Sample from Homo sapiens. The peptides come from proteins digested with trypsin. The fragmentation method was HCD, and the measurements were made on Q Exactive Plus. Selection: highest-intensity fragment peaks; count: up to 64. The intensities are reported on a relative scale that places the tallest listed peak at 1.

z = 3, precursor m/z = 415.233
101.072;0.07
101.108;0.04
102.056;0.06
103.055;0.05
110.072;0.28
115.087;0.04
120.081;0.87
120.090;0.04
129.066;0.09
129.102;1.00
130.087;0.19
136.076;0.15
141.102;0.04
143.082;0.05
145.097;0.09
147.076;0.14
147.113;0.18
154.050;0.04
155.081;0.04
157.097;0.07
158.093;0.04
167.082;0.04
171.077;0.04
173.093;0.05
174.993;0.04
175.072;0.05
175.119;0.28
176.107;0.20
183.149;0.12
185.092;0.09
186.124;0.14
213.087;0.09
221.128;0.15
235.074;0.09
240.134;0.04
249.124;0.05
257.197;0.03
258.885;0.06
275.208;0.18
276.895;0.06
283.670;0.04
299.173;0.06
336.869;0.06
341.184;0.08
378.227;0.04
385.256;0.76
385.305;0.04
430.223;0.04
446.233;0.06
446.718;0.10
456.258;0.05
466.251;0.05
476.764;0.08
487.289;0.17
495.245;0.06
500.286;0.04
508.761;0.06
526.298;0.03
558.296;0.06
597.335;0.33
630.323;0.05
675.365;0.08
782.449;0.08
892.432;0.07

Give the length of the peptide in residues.
A total of 11 residues.

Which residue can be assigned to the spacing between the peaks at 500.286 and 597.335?
Peak-to-peak difference 97.049; matches proline (P), residue mass 97.053.

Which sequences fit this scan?
* KVSM[Oxidation]GKPDPLR (0.99)

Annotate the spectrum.
mz,ion
101.11,a1
158.09,y1-NH3
175.12,y1
299.17,y5++
341.18,internal KPD
385.26,y3
430.22,b8++
476.76,y9-CH4SO++
500.29,y4
508.76,y9++
526.30,y10-CH4SO++
558.30,y10++
597.34,y5
630.32,b6-NH3
782.45,y7

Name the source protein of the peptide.
Ribonuclease H2 subunit C (RNASEH2C, Q8TDP1), residues 90 to 100.